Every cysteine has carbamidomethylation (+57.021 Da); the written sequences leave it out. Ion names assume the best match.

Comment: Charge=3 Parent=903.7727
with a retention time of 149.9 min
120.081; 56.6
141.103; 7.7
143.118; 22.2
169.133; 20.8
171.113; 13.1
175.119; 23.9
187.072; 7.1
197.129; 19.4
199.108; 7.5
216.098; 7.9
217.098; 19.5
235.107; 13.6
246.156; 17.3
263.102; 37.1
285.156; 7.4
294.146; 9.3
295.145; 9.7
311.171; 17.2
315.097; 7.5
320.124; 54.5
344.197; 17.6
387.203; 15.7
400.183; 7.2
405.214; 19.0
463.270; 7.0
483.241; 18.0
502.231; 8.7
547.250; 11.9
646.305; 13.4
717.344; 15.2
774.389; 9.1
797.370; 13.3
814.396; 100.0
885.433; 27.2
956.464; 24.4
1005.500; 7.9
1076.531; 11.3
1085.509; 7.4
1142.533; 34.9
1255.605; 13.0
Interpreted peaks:
  175.119 y1 +R
  483.241 y4 +GNH
  646.305 y5 +Y
  717.344 y6 +A
  814.396 y7 +P
  885.433 y8 +A
  956.464 y9 +A
  1085.509 y10 +E
  1142.533 y11 +G
  1255.605 y12 +L
  263.102 b2 +FD
  320.124 b3 +G
  547.250 b5 +IN
  797.370 y7-NH3
  235.107 a2
  143.118 int. GI-CO
  169.133 int. PV-CO
  171.113 int. GI
  187.072 int. GE
  197.129 int. PV
  216.098 int. SQ
  285.156 int. GIN
  295.145 int. FF
  311.171 int. NPV
  344.197 int. PVF
  400.183 int. DGIN
  120.081 Imm-F
Rank 1: FDGINPVFFTTSQLGEAAPAYGNHR - 0.99
Formula: C123H177N33O37
Precursor error: -0.8 ppm
Backbone bonds with an ion: 13 of 24
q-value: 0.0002
Source protein: Aspartate-semialdehyde dehydrogenase (asd, B4F0U9)
Species: Proteus mirabilis
Observed mass: 2708.296 Da
Cleavage: one end was not made by the enzyme

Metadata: Species listed for the study: Candida albicans and Proteus mirabilis HI4320. Sample details: strain: HI4320; medium: KBM cell culture medium; treatment: none (unconditioned medium); time: 5 h. Proteins were subjected to digestion with trypsin. Which instrument? Q Exactive HF.